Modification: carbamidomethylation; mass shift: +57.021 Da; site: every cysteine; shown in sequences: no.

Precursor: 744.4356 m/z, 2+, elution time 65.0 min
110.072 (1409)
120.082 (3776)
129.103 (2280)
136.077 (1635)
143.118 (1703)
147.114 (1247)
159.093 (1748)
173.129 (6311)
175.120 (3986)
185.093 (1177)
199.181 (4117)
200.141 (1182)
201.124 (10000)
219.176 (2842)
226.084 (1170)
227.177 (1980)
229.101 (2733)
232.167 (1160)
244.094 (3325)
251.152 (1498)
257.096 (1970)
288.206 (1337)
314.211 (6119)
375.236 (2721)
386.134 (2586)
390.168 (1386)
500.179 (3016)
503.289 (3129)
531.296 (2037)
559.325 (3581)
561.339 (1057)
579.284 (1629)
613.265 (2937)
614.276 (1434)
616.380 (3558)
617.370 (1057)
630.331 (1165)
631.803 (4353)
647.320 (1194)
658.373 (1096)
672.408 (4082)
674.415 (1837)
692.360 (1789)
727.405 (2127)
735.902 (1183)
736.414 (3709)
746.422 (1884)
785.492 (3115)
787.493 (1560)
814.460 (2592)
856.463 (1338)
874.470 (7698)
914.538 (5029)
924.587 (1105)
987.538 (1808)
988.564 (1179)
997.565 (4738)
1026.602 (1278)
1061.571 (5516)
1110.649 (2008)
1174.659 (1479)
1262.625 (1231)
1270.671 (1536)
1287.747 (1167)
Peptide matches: no reliable match
Precursor neutral mass: 1486.857 Da

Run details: Organism of origin: Homo sapiens. FFPE sections deparaffinized (xylene, ethanol series), lysed/reduced/alkylated at 99°C, trypsin digested, C18 desalted; EASY-nLC 1200 C18 75 min gradient on Q Exactive HF-X, DDA, HCD. The sample: material: kidney biopsy, formalin-fixed paraffin-embedded; clinical group: focal segmental glomerulosclerosis (children). Proteins were proteolysed with trypsin. How were the ions fragmented? By HCD.